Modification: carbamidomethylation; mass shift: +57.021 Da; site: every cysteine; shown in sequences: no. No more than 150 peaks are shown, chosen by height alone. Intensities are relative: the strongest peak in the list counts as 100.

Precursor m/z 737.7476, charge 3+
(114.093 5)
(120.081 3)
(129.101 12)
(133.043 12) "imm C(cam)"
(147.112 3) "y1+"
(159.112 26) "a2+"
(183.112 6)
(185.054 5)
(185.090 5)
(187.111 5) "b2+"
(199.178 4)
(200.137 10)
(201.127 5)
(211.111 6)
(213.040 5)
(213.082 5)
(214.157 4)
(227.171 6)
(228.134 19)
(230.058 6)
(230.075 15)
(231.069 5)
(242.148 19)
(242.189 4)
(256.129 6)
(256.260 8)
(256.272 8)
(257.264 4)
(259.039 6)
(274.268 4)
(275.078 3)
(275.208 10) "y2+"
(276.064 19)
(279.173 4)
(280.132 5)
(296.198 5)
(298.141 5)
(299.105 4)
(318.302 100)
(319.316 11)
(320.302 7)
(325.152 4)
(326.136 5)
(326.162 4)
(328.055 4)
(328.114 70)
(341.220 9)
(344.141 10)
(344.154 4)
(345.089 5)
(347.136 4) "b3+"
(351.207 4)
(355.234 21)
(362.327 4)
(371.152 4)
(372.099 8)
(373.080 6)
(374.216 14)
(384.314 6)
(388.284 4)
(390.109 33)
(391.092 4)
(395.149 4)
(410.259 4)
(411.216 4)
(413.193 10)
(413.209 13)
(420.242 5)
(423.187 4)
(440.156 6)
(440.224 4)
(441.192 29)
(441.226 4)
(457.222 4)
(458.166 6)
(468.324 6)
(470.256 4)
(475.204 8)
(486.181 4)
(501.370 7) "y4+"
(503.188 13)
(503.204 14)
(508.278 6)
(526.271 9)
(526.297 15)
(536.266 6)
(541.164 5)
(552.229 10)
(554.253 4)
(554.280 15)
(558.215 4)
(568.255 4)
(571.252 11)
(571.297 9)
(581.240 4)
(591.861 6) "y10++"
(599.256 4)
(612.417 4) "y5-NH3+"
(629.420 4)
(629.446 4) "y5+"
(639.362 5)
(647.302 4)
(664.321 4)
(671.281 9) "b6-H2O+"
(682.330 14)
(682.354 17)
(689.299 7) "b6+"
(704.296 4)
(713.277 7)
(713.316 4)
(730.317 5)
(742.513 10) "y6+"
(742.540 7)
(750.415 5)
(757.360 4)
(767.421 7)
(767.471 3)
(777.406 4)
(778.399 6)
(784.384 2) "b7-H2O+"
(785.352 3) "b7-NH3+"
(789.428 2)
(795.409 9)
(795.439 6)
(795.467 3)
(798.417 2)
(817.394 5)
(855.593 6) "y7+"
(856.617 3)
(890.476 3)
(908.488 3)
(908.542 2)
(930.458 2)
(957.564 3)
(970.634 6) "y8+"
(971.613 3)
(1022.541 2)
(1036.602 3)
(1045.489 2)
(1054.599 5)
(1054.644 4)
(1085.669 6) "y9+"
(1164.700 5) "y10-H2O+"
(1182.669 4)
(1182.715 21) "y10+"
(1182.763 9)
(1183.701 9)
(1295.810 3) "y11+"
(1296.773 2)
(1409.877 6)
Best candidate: SVCDNLLNIPDDILQLLKK [90%]
Explained intensity: 14%
Bonds covered: 13 of 18
From protein: Dipeptidase 3 (Dpep3, Q9DA79)
Neutral mass: 2210.221 Da
Residues whose order the peaks leave open: S1-V2, D4-L6, L7-N8

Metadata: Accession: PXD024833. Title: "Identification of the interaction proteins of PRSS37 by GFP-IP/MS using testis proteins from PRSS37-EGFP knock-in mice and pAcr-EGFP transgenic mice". The sample is from Mus musculus. Peptides were produced with trypsin as the protease. Acquisition was done on TripleTOF 5600.